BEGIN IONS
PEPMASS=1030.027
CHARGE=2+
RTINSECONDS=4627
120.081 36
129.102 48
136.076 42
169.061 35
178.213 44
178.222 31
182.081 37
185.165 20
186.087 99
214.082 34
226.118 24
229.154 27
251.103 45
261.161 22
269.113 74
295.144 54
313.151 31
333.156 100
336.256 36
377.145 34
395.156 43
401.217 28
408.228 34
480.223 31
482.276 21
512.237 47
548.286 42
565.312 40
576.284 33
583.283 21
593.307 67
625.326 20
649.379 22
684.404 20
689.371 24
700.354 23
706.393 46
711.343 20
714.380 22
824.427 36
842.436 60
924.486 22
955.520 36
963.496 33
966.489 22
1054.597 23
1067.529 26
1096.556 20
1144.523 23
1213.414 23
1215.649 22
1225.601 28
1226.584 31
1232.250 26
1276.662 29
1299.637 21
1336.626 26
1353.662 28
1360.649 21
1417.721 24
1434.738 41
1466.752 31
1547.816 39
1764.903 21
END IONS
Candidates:
* GQFFLIQEKGQSALVGSSY (firm, 99%)
Chemical formula: C94H143N23O29; Explained intensity: 56%; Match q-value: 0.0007; Protein match: Glucose-6-phosphate exchanger SLC37A4 (SLC37A4, O43826); Species: Homo sapiens; Order not fixed by the main ion series: G1-Q2, K9-Q11, S12-A13, V15-S17
Interpreted peaks:
mz,ion
182.081,y1+
269.113,y2+
512.237,y5+
625.326,y6+
1096.556,y11+
1225.601,y12+
1353.662,y13+
1466.752,y14+
186.087,b2+
333.156,b3+
480.223,b4+
593.307,b5+
706.393,b6+
963.496,b8+
1276.662,b11+
1434.738,b13+
1547.816,b14+
251.103,y2-H2O+
395.156,y4-H2O+
1336.626,y13-NH3+
169.061,b2-NH3+
576.284,b5-NH3+
689.371,b6-NH3+
1417.721,b13-NH3+
565.312,a5+
261.161,internal-FL
295.144,internal-FF
408.228,internal-FFL
120.081,imm F
136.076,imm Y

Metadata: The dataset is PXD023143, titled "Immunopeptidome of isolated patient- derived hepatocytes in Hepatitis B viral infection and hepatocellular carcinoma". The material is from Homo sapiens. Recorded for this sample: extract: HLA-I bound peptides (immunoprecipitation). Which protease was used? None; the peptides were measured undigested. Spectra were recorded on Orbitrap Fusion Lumos using HCD fragmentation.